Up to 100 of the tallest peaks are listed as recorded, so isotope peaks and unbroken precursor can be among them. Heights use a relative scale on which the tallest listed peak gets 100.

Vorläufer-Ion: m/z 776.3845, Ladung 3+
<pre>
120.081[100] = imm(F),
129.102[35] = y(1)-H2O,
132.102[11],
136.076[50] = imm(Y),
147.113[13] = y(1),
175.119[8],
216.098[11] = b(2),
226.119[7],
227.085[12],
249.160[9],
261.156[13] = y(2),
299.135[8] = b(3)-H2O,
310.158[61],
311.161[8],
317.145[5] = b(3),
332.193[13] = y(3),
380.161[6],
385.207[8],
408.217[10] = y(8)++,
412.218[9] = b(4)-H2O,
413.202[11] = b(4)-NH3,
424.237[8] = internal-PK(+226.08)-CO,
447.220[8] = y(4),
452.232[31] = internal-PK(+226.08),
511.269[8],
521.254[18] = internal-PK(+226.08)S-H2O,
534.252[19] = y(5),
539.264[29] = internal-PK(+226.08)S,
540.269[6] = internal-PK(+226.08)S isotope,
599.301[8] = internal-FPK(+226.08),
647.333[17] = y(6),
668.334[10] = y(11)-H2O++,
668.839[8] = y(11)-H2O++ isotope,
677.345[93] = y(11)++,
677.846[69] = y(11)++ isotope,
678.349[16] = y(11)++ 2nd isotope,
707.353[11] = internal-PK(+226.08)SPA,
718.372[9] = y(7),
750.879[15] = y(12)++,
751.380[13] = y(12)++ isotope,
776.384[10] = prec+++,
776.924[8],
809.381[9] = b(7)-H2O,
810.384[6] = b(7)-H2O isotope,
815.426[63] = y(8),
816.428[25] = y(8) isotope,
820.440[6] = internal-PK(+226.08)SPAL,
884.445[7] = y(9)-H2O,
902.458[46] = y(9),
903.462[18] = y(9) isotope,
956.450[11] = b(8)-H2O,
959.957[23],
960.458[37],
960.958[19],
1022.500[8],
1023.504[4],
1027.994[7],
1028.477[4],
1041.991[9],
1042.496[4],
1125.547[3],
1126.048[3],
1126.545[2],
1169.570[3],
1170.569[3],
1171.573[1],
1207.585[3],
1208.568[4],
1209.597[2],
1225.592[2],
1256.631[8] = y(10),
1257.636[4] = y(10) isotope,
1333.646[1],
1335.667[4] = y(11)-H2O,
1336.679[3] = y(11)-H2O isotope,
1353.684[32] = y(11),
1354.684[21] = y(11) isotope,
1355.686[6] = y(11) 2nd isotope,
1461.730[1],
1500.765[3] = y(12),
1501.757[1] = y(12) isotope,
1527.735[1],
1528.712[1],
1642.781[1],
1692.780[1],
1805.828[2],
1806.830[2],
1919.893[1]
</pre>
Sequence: QSTLYSFFPK(+226.08)SPALSDANK [90%]
Modified residues: biotinylation on K10 | Explained intensity: 76% | Source protein: DNA mismatch repair protein Msh6 (MSH6, P52701) | Taxon: Homo sapiens | Precursor neutral mass: 2326.132 Da

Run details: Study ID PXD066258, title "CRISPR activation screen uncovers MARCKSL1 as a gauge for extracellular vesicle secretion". Sample organism: Homo sapiens. Peptides were generated by digestion with trypsin. Ions fragmented via HCD.